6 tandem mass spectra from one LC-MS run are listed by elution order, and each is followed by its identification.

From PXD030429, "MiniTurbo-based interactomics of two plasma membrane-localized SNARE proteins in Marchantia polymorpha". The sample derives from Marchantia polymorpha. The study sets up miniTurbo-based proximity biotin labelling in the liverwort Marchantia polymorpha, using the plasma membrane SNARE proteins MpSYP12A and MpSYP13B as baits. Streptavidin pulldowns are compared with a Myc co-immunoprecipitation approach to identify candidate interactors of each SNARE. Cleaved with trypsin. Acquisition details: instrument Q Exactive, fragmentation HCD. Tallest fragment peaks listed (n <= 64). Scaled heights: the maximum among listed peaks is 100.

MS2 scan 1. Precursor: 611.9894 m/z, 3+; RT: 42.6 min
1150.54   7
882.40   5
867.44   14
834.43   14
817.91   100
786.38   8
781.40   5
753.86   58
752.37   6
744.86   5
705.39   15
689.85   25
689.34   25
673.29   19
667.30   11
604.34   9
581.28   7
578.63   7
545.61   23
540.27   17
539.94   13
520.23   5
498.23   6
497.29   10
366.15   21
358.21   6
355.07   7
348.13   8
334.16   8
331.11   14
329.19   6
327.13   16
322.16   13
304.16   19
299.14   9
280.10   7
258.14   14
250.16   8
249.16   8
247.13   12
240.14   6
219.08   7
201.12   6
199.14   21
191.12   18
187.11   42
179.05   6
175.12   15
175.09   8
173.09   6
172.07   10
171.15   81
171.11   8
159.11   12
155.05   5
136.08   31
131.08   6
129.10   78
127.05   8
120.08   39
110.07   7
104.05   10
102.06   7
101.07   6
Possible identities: {"VVKEARPEGSIFSEER selected as M+1": "99%"}
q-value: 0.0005
Organism: Marchantia polymorpha
Precursor neutral mass: 1832.946 Da (M+1 peak)
Ion assignments: 817.91 [y14²⁺], 171.15 [a2], 753.86 [y13²⁺], 120.08 [immonium F], 689.85 [y12²⁺ 13C], 689.34 [y12²⁺], 545.61 [y14³⁺], 199.14 [b2], 304.16 [y2], 175.12 [y1], 258.14 [int. GSI], 867.44 [y15²⁺], 667.30 [y5], 334.16 [y5²⁺], 578.63 [y15³⁺], 1150.54 [y10], 102.06 [immonium E], 240.14 [int. GSI-H2O], 744.86 [y13-H2O²⁺], 520.23 [y4]

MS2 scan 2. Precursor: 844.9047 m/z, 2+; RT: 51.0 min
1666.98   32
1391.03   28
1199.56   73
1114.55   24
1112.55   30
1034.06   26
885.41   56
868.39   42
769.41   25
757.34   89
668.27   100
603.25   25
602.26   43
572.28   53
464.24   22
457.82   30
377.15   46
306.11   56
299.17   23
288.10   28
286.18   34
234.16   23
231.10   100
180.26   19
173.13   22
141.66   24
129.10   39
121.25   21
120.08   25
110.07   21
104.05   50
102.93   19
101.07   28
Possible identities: {"SSMALSNLQGQGRQPD": "90%"}
Precursor error: +0.0 ppm
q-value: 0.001
Organism: Marchantia polymorpha
Precursor neutral mass: 1687.795 Da
Ion assignments: 231.10 [y2], 1199.56 [y11], 306.11 [b3], 885.41 [y8], 572.28 [y5], 104.05 [immonium M], 377.15 [b4], 868.39 [y8-NH3], 1112.55 [y10], 101.07 [immonium Q], 288.10 [b3-H2O]

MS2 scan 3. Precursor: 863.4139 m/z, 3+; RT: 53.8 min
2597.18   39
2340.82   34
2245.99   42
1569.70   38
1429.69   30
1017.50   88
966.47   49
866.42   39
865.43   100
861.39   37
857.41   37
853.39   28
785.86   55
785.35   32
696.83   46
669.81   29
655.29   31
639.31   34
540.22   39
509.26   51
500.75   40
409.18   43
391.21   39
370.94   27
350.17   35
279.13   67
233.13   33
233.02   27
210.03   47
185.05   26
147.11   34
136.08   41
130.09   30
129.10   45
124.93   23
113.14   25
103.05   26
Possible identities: {"FSRPSKDAQPYDNNTPLTDYEK selected as M+2": "90%"}
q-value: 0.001
Organism: Marchantia polymorpha
Precursor neutral mass: 2587.220 Da (M+2 peak)
Ion assignments: 865.43 [y7], 1017.50 [b9], 785.86 [y13²⁺ 13C], 509.26 [b9²⁺], 966.47 [y8], 696.83 [b12²⁺], 129.10 [y1-H2O], 136.08 [immonium Y], 500.75 [b9-NH3²⁺], 391.21 [b3], 1569.70 [y13], 861.39 [b15²⁺], 639.31 [b11²⁺], 147.11 [y1], 785.35 [y13²⁺], 655.29 [y5], 130.09 [y1-NH3]

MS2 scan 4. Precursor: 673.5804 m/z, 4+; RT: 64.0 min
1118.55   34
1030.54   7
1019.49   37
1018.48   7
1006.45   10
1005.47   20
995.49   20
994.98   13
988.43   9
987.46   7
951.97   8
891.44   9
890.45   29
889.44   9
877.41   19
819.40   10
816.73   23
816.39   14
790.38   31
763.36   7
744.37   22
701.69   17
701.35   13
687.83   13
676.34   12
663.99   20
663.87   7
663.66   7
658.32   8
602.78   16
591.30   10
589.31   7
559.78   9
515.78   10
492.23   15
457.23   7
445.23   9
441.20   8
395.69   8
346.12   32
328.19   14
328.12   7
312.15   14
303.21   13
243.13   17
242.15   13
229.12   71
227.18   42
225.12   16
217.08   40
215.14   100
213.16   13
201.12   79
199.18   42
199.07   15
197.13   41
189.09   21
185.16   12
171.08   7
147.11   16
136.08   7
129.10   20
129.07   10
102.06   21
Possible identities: {"EISEELSNGDKLGIADEVNSGNDRK selected as M+2": "95%"}
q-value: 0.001
Organism: Marchantia polymorpha
Precursor neutral mass: 2690.292 Da (M+2 peak)
Ion assignments: 215.14 [a2], 1019.49 [y9 13C], 346.12 [int. SEE], 790.38 [y7], 890.45 [y8 13C], 816.73 [y23³⁺ 13C], 744.37 [y14²⁺], 102.06 [a1], 663.99 [y19³⁺ 13C], 129.10 [y1-H2O], 995.49 [y19²⁺ 13C], 243.13 [b2], 147.11 [y1], 225.12 [b2-H2O], 602.78 [y11²⁺], 312.15 [b3-H2O], 816.39 [y23³⁺], 303.21 [y2], 687.83 [y13²⁺], 242.15 [int. GIA], 994.98 [y19²⁺], 701.35 [y20³⁺], 676.34 [y6], 889.44 [y8], 445.23 [y8²⁺], 441.20 [b4-H2O], 658.32 [b12²⁺], 395.69 [y7²⁺], 663.66 [y19³⁺], 589.31 [y5], 1018.48 [y9], 328.12 [int. SEE-H2O]

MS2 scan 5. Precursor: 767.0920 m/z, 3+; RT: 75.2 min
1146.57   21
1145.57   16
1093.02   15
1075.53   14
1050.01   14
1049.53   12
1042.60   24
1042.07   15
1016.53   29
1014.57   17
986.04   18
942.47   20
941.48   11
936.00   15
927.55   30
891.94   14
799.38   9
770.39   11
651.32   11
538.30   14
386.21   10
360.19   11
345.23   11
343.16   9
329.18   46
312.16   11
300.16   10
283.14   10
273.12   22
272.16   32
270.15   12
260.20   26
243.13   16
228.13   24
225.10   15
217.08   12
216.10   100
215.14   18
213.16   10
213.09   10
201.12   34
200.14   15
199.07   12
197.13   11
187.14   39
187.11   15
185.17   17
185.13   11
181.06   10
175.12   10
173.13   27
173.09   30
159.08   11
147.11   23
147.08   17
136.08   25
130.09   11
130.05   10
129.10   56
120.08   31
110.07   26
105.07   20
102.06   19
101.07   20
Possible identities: {"SQLVSIKDGQEVSPDVIKDLK selected as M+1": "90%"}
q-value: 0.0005
Organism: Marchantia polymorpha
Precursor neutral mass: 2298.254 Da (M+1 peak)
Ion assignments: 216.10 [b2], 129.10 [y1-H2O], 329.18 [b3], 927.55 [y8], 260.20 [y2], 147.11 [y1], 101.07 [immonium Q], 102.06 [immonium E], 1014.57 [y9], 1042.07 [y19²⁺], 936.00 [y17²⁺], 199.07 [b2-NH3], 130.09 [y1-NH3], 312.16 [b3-NH3]

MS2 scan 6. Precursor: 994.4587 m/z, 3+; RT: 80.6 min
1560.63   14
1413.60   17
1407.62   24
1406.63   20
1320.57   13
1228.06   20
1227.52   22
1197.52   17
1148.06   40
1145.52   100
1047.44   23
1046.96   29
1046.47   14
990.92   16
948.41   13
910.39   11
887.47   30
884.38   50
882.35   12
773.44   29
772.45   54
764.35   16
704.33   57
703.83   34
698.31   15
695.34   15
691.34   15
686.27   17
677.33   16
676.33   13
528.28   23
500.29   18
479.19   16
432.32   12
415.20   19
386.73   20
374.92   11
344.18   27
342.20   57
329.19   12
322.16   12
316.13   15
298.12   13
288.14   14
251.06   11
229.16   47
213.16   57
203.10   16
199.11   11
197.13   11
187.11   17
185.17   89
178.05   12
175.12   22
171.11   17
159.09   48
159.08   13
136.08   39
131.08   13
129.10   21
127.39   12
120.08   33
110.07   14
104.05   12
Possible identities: {"IVEWYPTPMQDVDPC(cam)FDDPSEKRR selected as M+1": "90%"}
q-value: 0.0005
Precursor neutral mass: 2980.354 Da (M+1 peak)
Ion assignments: 1145.52 [y19²⁺], 185.17 [a2], 342.20 [b3], 213.16 [b2], 704.33 [y11²⁺ 13C], 772.45 [y6], 159.09 [immonium W], 136.08 [immonium Y], 703.83 [y11²⁺], 120.08 [immonium F], 887.47 [y7], 528.28 [b4], 175.12 [y1], 1406.63 [y11], 386.73 [y6²⁺], 415.20 [int. VEW], 500.29 [a4], 171.11 [int. PT-CO], 479.19 [int. EWY], 316.13 [int. EW], 691.34 [b5], 1046.47 [y17²⁺], 288.14 [int. EW-CO], 298.12 [int. EW-H2O], 104.05 [immonium M], 329.19 [y5-H2O²⁺], 199.11 [int. PT]